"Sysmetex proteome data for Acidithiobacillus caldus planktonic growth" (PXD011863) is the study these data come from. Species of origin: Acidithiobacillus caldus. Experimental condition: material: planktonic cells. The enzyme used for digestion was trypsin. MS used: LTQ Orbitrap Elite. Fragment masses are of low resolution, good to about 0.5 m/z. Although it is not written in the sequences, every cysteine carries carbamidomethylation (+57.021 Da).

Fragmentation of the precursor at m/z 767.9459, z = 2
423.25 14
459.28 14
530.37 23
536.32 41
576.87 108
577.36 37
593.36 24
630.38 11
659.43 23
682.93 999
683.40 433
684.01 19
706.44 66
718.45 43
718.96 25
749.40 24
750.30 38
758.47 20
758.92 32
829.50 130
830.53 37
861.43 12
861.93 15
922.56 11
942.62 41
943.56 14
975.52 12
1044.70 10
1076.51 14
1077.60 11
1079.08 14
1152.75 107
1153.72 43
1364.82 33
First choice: VAPDPLLGLEAGLAAK
Certainty: 99%
Modified residues: none; Bonds covered: 8 of 15; Order taken from the database: P3-D4, P5-L6, G8-L9, G12-K16
Assigned peaks:
mz,ion
459.28,y5
530.37,y6
659.43,y7
829.50,y9
942.62,y10
1152.75,y12
576.87,y12^2
1364.82,y14
682.93,y14^2
718.45,y15^2
593.36,b6
706.44,b7
758.92,p-18^2
830.53,y9 iso1
943.56,y10 iso1
1153.72,y12 iso1